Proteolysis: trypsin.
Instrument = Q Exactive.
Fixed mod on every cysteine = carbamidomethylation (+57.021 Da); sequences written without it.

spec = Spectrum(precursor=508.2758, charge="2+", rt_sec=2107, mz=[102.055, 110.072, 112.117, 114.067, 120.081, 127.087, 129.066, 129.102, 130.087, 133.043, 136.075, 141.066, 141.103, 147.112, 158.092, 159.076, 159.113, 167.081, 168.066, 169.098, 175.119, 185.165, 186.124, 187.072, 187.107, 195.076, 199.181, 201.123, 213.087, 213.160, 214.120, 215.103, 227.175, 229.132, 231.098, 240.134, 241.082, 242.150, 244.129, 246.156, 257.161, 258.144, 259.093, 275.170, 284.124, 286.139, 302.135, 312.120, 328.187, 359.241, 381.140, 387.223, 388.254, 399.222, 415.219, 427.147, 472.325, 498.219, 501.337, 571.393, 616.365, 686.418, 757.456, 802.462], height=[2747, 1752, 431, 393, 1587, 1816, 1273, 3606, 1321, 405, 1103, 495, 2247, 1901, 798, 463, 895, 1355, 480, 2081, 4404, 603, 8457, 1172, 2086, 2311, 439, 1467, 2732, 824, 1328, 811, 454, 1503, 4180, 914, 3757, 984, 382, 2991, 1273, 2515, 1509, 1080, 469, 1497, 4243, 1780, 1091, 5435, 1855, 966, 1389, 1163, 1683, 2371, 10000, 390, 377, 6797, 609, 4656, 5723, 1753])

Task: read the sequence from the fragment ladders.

The precursor sits at m/z 508.2758 with charge 2+, so the neutral mass is 1014.537 Da.

The y-ion series, read from the C-terminus, with a start of 19.018 (water plus a proton):
y1 175.119: +156.101 = R
y2 246.156: +71.037 = A
y3 359.241: +113.085 = L/I
y4 472.325: +113.084 = L/I
y5 571.393: +99.068 = V
y6 686.418: +115.025 = D
y7 757.456: +71.038 = A
Taking the last y ion from MH+ leaves 258.09 = perhaps E + E

So far the sequence reads (258.09 Da)ADVLLAR, with masses in place of the unread parts. I and L are not distinguished.

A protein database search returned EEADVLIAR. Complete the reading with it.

EE weighs 258.085, for the gap of 258.09.
Total: 1014.535 Da calculated, 1014.537 Da from the precursor.

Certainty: high
Marked peaks: 102.055 [a1]; 158.092 [y1-NH3]; 159.076 [internal-AD-CO]; 175.119 [y1]; 185.165 [internal-VL-CO]; 187.072 [internal-AD]; 187.107 [internal-DV-CO]; 199.181 [internal-LI-CO]; 213.160 [internal-VL]; 215.103 [internal-DV]; 227.175 [internal-LI]; 229.132 [y2-NH3]; 231.098 [a2]; 241.082 [b2-H2O]; 246.156 [y2]; 259.093 [b2]; 286.139 [internal-ADV]; 302.135 [a3]; 312.120 [b3-H2O]; 328.187 [internal-DVL]; 359.241 [y3]; 399.222 [internal-ADVL]; 427.147 [b4-H2O]; 472.325 [y4]; 571.393 [y5]; 686.418 [y6]; 757.456 [y7]